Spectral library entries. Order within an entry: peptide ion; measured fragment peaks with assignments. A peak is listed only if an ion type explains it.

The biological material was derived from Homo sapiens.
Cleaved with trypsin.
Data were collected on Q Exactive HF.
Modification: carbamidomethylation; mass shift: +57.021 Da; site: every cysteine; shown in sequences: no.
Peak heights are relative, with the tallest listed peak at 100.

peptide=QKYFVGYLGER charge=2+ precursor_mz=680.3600
mz:136.076 int:40 (imm(Y)) / mz:175.118 int:15 (y1) / mz:239.150 int:72 (b2-H2O) / mz:240.134 int:41 (b2-NH3) / mz:403.197 int:13 (b3-NH3) / mz:420.222 int:14 (b3) / mz:637.321 int:7 (y5) / mz:671.346 int:45 (precursor-H2O++) /
mz:694.352 int:68 (y6) / mz:793.419 int:42 (y7) / mz:940.483 int:69 (y8) / mz:1103.554 int:100 (y9)
Estimated confidence: near certain

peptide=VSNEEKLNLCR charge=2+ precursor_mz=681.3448
mz:175.119 int:33 (y1) / mz:244.091 int:26 (internal NE) / mz:562.276 int:33 (y4) / mz:588.296 int:29 (y9++) / mz:631.818 int:38 (y10++) / mz:675.360 int:100 (y5) / mz:803.456 int:81 (y6) / mz:932.489 int:28 (y7)
Estimated confidence: near certain

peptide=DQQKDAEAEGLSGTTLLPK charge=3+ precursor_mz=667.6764
mz:102.056 int:39 (imm(E)) / mz:129.102 int:34 (y1-H2O) / mz:147.113 int:24 (y1) / mz:226.155 int:12 (y2-H2O) / mz:244.093 int:23 (b2) / mz:244.165 int:100 (y2) / mz:357.251 int:9 (y3) / mz:372.151 int:10 (b3) /
mz:408.180 int:12 (b7++) / mz:443.702 int:11 (b8++) / mz:686.310 int:8 (b6) / mz:729.445 int:28 (y7) / mz:815.350 int:24 (b7) / mz:886.390 int:13 (b8) / mz:986.587 int:13 (y10) / mz:1072.453 int:28 (b10)
Estimated confidence: near certain

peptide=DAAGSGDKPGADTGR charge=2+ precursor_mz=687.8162
mz:159.076 int:17 (a2) / mz:175.119 int:7 (y1) / mz:187.071 int:33 (b2) / mz:226.118 int:6 (internal PGA) / mz:244.129 int:5 (internal DK) / mz:258.109 int:13 (b3) / mz:315.130 int:10 (b4) / mz:317.110 int:8 (internal GSGD) /
mz:333.188 int:53 (y3) / mz:337.167 int:3 (y7++) / mz:384.152 int:4 (b5-H2O) / mz:401.214 int:10 (y8++) / mz:402.160 int:4 (b5) / mz:448.214 int:6 (y4) / mz:487.240 int:4 (y10++) / mz:530.755 int:11 (y11++) /
mz:559.265 int:20 (y12++) / mz:574.210 int:4 (b7) / mz:576.272 int:9 (y6) / mz:594.785 int:25 (y13++) / mz:630.303 int:15 (y14++) / mz:656.301 int:3 (y7-NH3) / mz:673.326 int:100 (y7) / mz:678.814 int:10 (precursor-H2O++) /
mz:801.422 int:22 (y8) / mz:916.451 int:6 (y9) / mz:973.469 int:14 (y10) / mz:1042.443 int:8 (b12) / mz:1060.499 int:7 (y11) / mz:1117.523 int:13 (y12) / mz:1188.562 int:5 (y13)
Estimated confidence: near certain